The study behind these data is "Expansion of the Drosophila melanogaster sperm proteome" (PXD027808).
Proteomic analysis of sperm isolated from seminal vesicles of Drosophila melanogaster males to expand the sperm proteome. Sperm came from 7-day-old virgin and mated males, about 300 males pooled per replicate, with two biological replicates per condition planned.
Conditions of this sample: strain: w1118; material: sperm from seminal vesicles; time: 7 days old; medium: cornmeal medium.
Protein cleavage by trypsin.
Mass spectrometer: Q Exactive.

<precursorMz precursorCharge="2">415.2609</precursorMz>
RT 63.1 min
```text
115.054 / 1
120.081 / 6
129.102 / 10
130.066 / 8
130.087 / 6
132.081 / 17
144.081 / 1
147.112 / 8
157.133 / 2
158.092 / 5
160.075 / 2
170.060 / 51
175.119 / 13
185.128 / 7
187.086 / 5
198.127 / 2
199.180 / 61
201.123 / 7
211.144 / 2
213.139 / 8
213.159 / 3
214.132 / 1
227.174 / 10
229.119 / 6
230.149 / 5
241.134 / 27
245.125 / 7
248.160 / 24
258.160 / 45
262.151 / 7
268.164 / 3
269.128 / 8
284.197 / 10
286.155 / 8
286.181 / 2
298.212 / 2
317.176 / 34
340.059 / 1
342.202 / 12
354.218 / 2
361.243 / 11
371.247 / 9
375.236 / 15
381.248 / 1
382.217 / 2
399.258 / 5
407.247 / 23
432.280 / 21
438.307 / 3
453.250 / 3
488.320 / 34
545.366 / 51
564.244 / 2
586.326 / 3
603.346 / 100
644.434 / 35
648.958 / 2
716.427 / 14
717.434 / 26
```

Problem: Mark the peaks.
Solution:
mz,ion
175.119,y1
262.151,y2
375.236,y3
488.320,y4
603.346,y5
716.427,y6
227.174,b2
342.202,b3
158.092,y1-NH3
245.125,y2-NH3
199.180,a2

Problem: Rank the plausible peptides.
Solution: LLDLISR
How sure: confident

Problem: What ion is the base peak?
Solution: What appears at m/z 603.346 is y5, namely the last 5 residues (DLISR), charge 1+.

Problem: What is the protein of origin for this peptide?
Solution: Dynein heavy chain at 16F (Dhc16F, Q9VWZ3), residues 1116 to 1122; the same sequence is also encoded elsewhere (other genes: 1).

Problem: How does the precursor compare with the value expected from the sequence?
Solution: Referenced to the computed m/z of 415.2607, the error is +0.4 ppm.